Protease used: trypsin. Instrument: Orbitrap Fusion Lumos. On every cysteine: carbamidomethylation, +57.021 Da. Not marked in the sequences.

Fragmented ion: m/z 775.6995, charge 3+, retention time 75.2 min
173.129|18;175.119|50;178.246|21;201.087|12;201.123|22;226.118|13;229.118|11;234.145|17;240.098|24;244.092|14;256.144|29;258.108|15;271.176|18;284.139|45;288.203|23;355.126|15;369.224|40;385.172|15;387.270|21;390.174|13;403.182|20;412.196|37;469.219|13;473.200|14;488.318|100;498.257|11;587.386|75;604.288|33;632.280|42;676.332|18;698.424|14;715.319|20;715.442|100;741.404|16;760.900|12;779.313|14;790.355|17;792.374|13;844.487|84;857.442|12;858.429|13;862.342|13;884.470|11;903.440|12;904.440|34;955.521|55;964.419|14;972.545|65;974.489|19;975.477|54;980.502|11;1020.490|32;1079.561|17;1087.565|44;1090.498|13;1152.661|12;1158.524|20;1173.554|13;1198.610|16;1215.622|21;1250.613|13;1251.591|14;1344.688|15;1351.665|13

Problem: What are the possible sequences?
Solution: PWQGYM[Oxidation]TTEQDQEQVTVLR - 0.99

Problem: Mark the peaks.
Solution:
175.119,y1
288.203,y2
387.270,y3
488.318,y4
587.386,y5
715.442,y6
844.487,y7
972.545,y8
1087.565,y9
1215.622,y10
1344.688,y11
284.139,b2
412.196,b3
469.219,b4
632.280,b5
779.313,b6
271.176,y2-NH3
698.424,y6-NH3
955.521,y8-NH3
1198.610,y10-NH3
715.319,b6-CH4SO
862.342,b7-H2O
256.144,a2
604.288,a5
173.129,int VT-CO
201.123,int VT
240.098,int EQ-H2O
244.092,int QD
258.108,int EQ

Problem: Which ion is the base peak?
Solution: The signal at m/z 488.318 corresponds to y4, namely the last 4 residues (TVLR), charge 1+.